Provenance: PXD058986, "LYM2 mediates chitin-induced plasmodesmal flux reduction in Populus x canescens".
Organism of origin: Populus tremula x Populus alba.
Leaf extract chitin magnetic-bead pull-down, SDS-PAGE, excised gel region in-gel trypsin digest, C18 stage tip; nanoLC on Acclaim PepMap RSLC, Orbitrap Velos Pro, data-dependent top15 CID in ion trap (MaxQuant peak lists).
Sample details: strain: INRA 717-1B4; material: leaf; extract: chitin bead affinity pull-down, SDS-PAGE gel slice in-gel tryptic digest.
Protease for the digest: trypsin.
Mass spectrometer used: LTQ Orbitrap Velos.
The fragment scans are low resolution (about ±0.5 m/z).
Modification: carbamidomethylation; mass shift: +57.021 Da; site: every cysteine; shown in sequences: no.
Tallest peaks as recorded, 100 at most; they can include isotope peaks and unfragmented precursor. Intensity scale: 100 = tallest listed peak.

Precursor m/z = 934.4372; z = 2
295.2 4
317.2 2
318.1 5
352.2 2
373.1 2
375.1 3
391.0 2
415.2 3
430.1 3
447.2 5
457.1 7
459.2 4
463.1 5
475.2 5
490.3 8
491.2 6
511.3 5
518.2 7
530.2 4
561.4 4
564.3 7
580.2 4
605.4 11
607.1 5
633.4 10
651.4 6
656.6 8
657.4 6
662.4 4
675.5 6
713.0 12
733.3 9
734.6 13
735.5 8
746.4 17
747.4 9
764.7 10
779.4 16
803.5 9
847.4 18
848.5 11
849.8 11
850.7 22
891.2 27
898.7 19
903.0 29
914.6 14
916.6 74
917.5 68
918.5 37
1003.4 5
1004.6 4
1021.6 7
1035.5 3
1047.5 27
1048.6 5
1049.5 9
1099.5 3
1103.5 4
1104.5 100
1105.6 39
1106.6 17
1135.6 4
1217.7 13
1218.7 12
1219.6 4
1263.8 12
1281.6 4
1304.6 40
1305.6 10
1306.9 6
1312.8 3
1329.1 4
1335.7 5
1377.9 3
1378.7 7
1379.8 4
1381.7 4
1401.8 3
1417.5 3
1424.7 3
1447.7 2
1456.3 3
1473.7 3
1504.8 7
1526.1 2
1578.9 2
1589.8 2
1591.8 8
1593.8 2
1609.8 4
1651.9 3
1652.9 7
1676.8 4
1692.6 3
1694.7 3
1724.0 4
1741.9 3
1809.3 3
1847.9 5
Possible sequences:
#1 YLSEASLGEANQDSIDR - 99%
Modified residues: none
Theoretical neutral mass: 1866.8595 Da
Explained intensity: 46%
Backbone bonds with an ion: 11 of 16
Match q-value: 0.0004
Measured neutral mass: 1866.860 Da
Ions assigned:
1104.5 → y10
1304.6 → y12
1105.6 → y10 isotope
918.5 → y8
1047.5 → y9
847.4 → y7
746.4 → b7-H2O
1217.7 → y11
1263.8 → b12
1218.7 → y11 isotope
848.5 → y7 isotope
605.4 → y5
633.4 → b6-H2O
1305.6 → y12 isotope
747.4 → b7-H2O isotope
803.5 → b8-H2O
733.3 → y6
490.3 → y4
1591.8 → y15
1021.6 → b10
1378.7 → b13
564.3 → b5
1504.8 → y14
651.4 → b6
1003.4 → b10-H2O
1048.6 → y9 isotope
475.2 → b4-H2O
1676.8 → b16-NH3
1379.8 → b13 isotope
1135.6 → b11
1004.6 → b10-H2O isotope
1447.7 → b14-H2O